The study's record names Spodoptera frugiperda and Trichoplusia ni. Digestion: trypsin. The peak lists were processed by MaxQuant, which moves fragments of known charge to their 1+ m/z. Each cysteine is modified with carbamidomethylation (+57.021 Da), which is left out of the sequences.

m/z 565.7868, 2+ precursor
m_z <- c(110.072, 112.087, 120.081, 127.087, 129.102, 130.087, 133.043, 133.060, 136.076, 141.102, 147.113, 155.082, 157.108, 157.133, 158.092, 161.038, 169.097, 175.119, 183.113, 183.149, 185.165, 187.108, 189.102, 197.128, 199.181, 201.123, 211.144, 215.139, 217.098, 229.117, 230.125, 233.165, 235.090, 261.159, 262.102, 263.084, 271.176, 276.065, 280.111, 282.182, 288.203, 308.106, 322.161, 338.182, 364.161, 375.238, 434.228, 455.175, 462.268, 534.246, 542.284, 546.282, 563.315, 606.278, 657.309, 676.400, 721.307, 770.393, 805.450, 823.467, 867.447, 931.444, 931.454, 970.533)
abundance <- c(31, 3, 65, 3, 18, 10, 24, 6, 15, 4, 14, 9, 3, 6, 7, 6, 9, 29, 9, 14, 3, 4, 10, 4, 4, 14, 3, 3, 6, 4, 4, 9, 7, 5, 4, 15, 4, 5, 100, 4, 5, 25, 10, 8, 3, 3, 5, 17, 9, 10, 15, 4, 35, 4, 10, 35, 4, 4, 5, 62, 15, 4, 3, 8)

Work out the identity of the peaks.
175.12 is y1 +R, 288.20 is y2 +L, 375.24 is y3 +S, 462.27 is y4 +S, 563.32 is y5 +T, 676.40 is y6 +L, 823.47 is y7 +F, 970.53 is y8 +F, 308.11 is b2 +CF, 455.18 is b3 +F, 157.11 is y1-H2O, 158.09 is y1-NH3, 271.18 is y2-NH3, 805.45 is y7-H2O, 133.04 is a1, 280.11 is a2, 183.11 is internal-SL-H2O, 197.13 is internal-LT-H2O, 201.12 is internal-SL, 215.14 is internal-LT, 233.17 is internal-FL-CO, 261.16 is internal-FL, 112.09 is imm. R-NH3, 120.08 is imm. F

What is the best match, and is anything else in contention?
CFFLTSSLR
Chance of being right: 0.99

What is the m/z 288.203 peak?
For m/z 288.203, the assignment is y2: the last 2 residues (LR), charge 1+.